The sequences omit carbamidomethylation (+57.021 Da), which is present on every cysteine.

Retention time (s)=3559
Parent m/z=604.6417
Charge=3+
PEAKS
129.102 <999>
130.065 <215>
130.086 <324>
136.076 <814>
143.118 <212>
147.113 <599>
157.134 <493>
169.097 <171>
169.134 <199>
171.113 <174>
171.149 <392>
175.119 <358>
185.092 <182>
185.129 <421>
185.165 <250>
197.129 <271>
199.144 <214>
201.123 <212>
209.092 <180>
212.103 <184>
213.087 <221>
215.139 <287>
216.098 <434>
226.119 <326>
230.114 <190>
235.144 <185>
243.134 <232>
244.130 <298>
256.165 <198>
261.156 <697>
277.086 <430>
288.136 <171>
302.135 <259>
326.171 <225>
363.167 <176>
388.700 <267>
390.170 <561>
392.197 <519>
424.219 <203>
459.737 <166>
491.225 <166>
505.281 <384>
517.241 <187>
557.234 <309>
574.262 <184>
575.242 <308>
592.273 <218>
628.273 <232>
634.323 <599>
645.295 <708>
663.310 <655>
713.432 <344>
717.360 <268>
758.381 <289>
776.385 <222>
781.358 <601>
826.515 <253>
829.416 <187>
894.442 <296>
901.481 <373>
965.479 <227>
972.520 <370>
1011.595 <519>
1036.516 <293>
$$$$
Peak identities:
- 129.102: y1-H2O
- 645.295: b6-H2O
- 261.156: y2
- 663.310: b6
- 781.358: y6
- 634.323: y5
- 147.113: y1
- 390.170: int. IM(+15.99)E
- 392.197: y3
- 505.281: y4
- 901.481: y8-CH4SO
- 972.520: y9-CH4SO
- 130.086: y1-NH3
- 575.242: b5-NH3
- 244.130: y2-NH3
- 894.442: y7
- 1036.516: y9
- 758.381: b7-H2O
- 717.360: y6-CH4SO
- 965.479: y8
- 213.087: b2-NH3
- 592.273: b5
- 256.165: int. AIA
- 230.114: b2
- 829.416: b8-H2O
- 212.103: b2-H2O
- 574.262: b5-H2O
- 363.167: int. TFN
- 491.225: b4
Sequence: QTFNTAIAAIM(+15.99)ELMNK - 0.99
Modified residues: oxidation on M11
Theoretical neutral mass: 1810.8957 Da
Precursor error: +4.2 ppm
Explained intensity: 53%
Bonds covered: 13 of 15
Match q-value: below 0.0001
Protein match: Leucine--tRNA ligase (leuS, B6EIN2)
Location: 719-734
Protein's organism: Aliivibrio salmonicida
Neutral mass: 1810.903 Da

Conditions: Sample: Aliivibrio salmonicida LFI1238. Experimental condition: strain: LFI1238; medium: minimal medium with 1% beta-chitin as sole carbon source; time: mid-exponential phase. Cleavage enzyme: trypsin. Note that the data were acquired on Q Exactive with HCD fragmentation.